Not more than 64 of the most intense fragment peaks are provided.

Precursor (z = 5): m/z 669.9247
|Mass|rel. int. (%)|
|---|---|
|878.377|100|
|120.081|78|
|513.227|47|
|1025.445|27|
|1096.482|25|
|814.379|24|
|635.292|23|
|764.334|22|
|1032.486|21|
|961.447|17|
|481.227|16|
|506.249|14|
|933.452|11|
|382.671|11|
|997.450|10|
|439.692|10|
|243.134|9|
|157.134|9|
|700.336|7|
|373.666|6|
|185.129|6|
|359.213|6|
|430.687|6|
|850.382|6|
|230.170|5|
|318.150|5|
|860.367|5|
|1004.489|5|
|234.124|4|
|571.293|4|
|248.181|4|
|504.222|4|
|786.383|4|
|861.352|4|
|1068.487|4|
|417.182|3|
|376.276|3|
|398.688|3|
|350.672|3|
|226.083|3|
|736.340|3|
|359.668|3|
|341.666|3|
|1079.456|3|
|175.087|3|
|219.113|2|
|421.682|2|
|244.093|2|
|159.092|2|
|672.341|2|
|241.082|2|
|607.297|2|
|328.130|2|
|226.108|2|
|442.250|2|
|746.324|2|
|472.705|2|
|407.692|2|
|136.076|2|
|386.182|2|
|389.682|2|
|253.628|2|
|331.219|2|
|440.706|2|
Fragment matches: 120.081 is imm. F, 136.076 is imm. Y, 159.092 is imm. W, 230.170 is intact tag, 1032.486 is y(9)
Proposed peptide: (tmt)-FWEVISDEHGIDPTGTYHGDSDLQLER, tentative

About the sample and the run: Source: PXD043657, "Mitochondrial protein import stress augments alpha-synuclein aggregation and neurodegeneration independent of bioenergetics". Species sampled: Mus musculus. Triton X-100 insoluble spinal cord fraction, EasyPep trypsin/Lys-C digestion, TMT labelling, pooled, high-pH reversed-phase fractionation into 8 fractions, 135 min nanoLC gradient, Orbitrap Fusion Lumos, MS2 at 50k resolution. Conditions of this sample: material: spinal cord, Triton X-100 insoluble fraction; extract: 0.5% Triton X-100 insoluble fraction. For digestion, trypsin was used. For these measurements the instrument was Orbitrap Fusion Lumos.